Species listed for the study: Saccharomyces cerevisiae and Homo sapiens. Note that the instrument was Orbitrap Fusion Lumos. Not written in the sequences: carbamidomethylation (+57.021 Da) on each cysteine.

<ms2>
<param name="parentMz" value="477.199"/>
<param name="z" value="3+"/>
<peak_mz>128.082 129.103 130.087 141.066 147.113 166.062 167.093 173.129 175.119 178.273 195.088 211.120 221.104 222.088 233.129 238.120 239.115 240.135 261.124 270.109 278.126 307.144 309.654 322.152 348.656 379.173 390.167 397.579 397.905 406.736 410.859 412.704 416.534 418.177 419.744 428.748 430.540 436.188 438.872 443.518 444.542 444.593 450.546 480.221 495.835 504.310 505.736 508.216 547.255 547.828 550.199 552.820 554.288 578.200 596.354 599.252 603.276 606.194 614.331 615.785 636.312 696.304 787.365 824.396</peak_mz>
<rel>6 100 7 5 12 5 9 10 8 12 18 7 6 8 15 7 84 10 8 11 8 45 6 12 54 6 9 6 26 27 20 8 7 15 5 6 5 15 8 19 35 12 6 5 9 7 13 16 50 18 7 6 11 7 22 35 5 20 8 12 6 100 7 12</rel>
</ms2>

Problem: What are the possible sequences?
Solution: THT[Phospho]GEKPYECK [99%]

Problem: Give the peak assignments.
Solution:
- 129.103: y1-H2O
- 696.304: y5
- 239.115: b2
- 348.656: y5++
- 547.255: y9-H3PO4++
- 307.144: y2
- 599.252: y4
- 444.542: parent-H3PO4+++
- 606.194: b5
- 443.518: y10+++
- 508.216: b5-H3PO4
- 418.177: y3-H2O
- 436.188: y3
- 233.129: internal PY-CO
- 505.736: y8++
- 147.113: y1
- 615.785: y10-H3PO4++
- 824.396: y6
- 322.152: b3-H3PO4
- 390.167: internal PYE
- 412.704: y6++
- 261.124: internal PY
- 211.120: a2
- 130.087: y1-NH3
- 578.200: a5
- 550.199: internal PYEC
- 379.173: b4-H3PO4
- 221.104: b2-H2O
- 636.312: b6-H3PO4